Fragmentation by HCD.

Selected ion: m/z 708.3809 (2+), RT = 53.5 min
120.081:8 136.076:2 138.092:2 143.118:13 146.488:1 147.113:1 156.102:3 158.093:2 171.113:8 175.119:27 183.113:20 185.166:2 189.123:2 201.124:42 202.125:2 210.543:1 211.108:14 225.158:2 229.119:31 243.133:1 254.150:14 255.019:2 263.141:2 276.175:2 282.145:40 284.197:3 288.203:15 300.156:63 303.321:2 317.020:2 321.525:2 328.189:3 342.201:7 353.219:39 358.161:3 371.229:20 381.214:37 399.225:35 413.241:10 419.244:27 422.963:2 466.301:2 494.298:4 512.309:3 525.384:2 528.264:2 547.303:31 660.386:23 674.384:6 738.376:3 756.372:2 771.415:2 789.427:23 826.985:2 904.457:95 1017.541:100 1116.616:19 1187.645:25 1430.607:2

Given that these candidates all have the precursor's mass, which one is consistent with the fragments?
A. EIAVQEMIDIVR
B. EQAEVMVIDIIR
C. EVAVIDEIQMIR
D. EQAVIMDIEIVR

Answer: C

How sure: near certain
Peak labels: 175.119: y1, 288.203: y2, 419.244: y3, 547.303: y4, 660.386: y5, 789.427: y6, 904.457: y7, 1017.541: y8, 1116.616: y9, 1187.645: y10, 229.119: b2, 300.156: b3, 399.225: b4, 512.309: b5, 756.372: b7, 158.093: y1-NH3, 771.415: y6-H2O, 211.108: b2-H2O, 282.145: b3-H2O, 381.214: b4-H2O, 494.298: b5-H2O, 201.124: a2, 371.229: a4, 143.118: VA-CO internal, 171.113: VA internal, 243.133: EI internal, 284.197: AVI internal, 328.189: VID internal, 358.161: IDE internal, 202.125: a2+i